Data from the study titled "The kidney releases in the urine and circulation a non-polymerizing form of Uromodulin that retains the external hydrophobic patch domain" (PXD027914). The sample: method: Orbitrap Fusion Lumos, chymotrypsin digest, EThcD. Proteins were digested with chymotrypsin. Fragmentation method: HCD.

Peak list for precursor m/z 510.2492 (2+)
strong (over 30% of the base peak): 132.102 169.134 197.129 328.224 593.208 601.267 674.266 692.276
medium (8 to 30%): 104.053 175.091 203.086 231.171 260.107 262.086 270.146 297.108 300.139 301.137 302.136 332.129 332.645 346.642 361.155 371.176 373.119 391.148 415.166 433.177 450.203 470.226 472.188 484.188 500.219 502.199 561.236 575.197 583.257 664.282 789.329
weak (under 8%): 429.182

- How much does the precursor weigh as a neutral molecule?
  1018.484 Da, obtained as 2 × (m/z − 1.00728).

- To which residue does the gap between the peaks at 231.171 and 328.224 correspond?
  Subtraction gives 97.053, which matches the residue mass of proline (P) (97.053).

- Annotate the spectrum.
  - 132.102: y1 +L
- 231.171: y2 +V
- 328.224: y3 +P
- 203.086: b2 +MA
- 332.129: b3 +E
- 433.177: b4 +T
- 593.208: b5 +C(cam)
- 692.276: b6 +V
- 789.329: b7 +P
- 415.166: b4-H2O
- 575.197: b5-H2O
- 674.266: b6-H2O
- 175.091: a2
- 664.282: a6
- 169.134: int(VP-CO)
- 197.129: int(VP)
- 260.107: int(C(cam)V)
- 262.086: int(TC(cam))
- 302.136: int(AET)
- 361.155: int(TC(cam)V)
- 104.053: M immonium

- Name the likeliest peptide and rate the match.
  MAETC(cam)VPVL
Probability: 99%

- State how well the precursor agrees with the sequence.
  Theory gives m/z 510.2486; the error is then +1.1 ppm.

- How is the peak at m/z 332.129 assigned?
  m/z 332.129 is identified as b3, representing the first 3 residues (MAE), charge 1+.